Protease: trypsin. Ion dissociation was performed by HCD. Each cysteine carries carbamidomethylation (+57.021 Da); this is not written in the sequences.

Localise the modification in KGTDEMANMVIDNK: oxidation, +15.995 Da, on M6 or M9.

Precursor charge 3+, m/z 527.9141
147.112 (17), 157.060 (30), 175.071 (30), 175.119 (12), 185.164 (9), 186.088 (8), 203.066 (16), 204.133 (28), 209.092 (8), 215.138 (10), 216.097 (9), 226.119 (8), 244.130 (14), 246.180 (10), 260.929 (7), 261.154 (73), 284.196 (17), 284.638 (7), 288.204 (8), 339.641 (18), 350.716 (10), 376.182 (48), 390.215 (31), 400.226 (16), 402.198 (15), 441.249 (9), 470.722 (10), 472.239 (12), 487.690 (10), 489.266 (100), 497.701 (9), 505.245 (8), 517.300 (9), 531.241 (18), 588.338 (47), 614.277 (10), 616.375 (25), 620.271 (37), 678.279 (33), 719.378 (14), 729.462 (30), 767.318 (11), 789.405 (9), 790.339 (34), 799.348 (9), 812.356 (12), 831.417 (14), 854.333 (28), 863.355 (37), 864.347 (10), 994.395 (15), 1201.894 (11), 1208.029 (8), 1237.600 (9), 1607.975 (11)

The residue carrying it is M6: KGTDEM[Oxidation]ANMVIDNK. The assignment to M6 agrees with b6(2+) at 339.641, b6 at 678.279 and b8 at 863.355, while the assignment to M9 does not.

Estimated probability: 99%
Fragment ions: y1 147.11 | internal-AN 186.09 | y2-NH3 244.13 | y2 261.15 | b6(2+) 339.64 | y3 376.18 | b4 402.20 | y4-NH3 472.24 | y4 489.27 | b9(2+) 497.70 | b5 531.24 | y5 588.34 | b6-CH4SO 614.28 | b6 678.28 | y6 719.38 | b8 863.36 | b9 994.40